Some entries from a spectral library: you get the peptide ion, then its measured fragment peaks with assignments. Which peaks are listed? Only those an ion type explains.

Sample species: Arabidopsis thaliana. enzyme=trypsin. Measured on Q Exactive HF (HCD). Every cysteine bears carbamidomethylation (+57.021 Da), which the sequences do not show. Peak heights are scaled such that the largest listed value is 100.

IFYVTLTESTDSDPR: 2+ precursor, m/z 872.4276
136.075 ... 12 (imm(Y))
201.123 ... 5 (internal VT)
233.165 ... 23 (a2)
261.158 ... 27 (b2)
272.171 ... 100 (y2)
424.223 ... 11 (b3)
777.334 ... 9 (y7)
906.371 ... 7 (y8)
1007.433 ... 8 (y9)
1120.500 ... 8 (y10)
1221.550 ... 11 (y11)
Est. probability: 0.99

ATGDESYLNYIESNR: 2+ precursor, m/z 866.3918
136.076 ... 23 (imm(Y))
274.104 ... 27 (internal TGD)
376.193 ... 43 (y3)
505.236 ... 86 (y4)
618.316 ... 91 (y5)
781.378 ... 37 (y6)
895.422 ... 100 (y7)
1008.507 ... 45 (y8)
1258.601 ... 26 (y10)
Est. probability: 0.99

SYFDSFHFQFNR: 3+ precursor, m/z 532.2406
110.072 ... 12 (imm(H))
120.081 ... 25 (imm(F))
136.076 ... 22 (imm(Y))
175.119 ... 6 (y1)
207.113 ... 2 (internal SF-CO)
217.097 ... 1 (internal SF-H2O)
223.108 ... 100 (a2)
235.108 ... 3 (internal SF)
251.102 ... 9 (b2)
263.103 ... 6 (internal FD)
285.134 ... 4 (internal FH)
332.124 ... 4 (internal FDS-H2O)
350.133 ... 5 (internal FDS)
424.713 ... 18 (y6 2+)
436.230 ... 4 (y3)
487.192 ... 2 (internal DSFH)
498.246 ... 2 (y7 2+)
541.762 ... 7 (y8 2+)
547.266 ... 2 (y4-NH3)
564.287 ... 12 (y4)
599.274 ... 9 (y9 2+)
664.303 ... 2 (y10-NH3 2+)
672.810 ... 18 (y10 2+)
694.334 ... 1 (y5-NH3)
711.359 ... 25 (y5)
754.336 ... 1 (y11 2+)
848.416 ... 13 (y6)
995.479 ... 2 (y7)
1082.518 ... 2 (y8)
Est. probability: 0.99

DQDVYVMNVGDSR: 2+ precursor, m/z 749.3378
136.076 ... 7 (imm(Y))
175.118 ... 2 (y1)
187.108 ... 2 (internal DV-CO)
215.103 ... 2 (internal DV)
216.097 ... 2 (a2)
226.083 ... 5 (b2-H2O)
227.065 ... 9 (b2-NH3)
244.093 ... 45 (b2)
262.151 ... 35 (y2)
341.109 ... 3 (b3-H2O)
342.094 ... 19 (b3-NH3)
343.161 ... 3 (internal QDV)
359.119 ... 100 (b3)
359.164 ... 2 (y3-H2O)
377.178 ... 2 (y3)
378.165 ... 7 (internal DVY)
430.194 ... 21 (a4)
434.198 ... 17 (y4)
441.163 ... 11 (b4-NH3)
458.188 ... 29 (b4)
477.237 ... 2 (internal DVYV)
533.265 ... 9 (y5)
593.254 ... 2 (a5)
604.231 ... 2 (b5-NH3)
621.254 ... 10 (b5)
630.284 ... 1 (y6-NH3)
647.311 ... 21 (y6)
720.320 ... 5 (b6)
778.351 ... 49 (y7)
877.420 ... 48 (y8)
1040.482 ... 87 (y9)
1139.553 ... 12 (y10)
1254.579 ... 25 (y11)
Est. probability: 0.99

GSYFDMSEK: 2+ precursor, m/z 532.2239
102.055 ... 3 (imm(E))
117.067 ... 9 (a2)
120.081 ... 21 (imm(F))
129.102 ... 38 (y1-H2O)
130.087 ... 6 (y1-NH3)
136.076 ... 100 (imm(Y))
145.061 ... 8 (b2)
147.113 ... 13 (y1)
217.080 ... 2 (internal SE)
276.156 ... 3 (y2)
290.113 ... 13 (b3-H2O)
308.126 ... 2 (b3)
363.188 ... 8 (y3)
426.163 ... 2 (internal YFD)
460.196 ... 5 (y7 2+)
476.214 ... 2 (y4-H2O)
494.228 ... 15 (y4)
523.224 ... 3 (parent-H2O 2+)
609.256 ... 26 (y5)
756.322 ... 40 (y6)
919.383 ... 11 (y7)
Est. probability: 0.99

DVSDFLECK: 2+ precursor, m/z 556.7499
120.081 ... 35 (imm(F))
129.102 ... 15 (y1-H2O)
130.086 ... 4 (y1-NH3)
147.113 ... 11 (y1)
187.108 ... 100 (a2)
215.102 ... 20 (b2)
289.131 ... 2 (y2-H2O)
307.143 ... 25 (y2)
350.133 ... 4 (internal SDF)
417.160 ... 3 (b4)
418.174 ... 10 (y3-H2O)
436.185 ... 11 (y3)
549.267 ... 12 (y4)
696.340 ... 17 (y5)
811.364 ... 7 (y6)
898.398 ... 44 (y7)
Est. probability: 0.99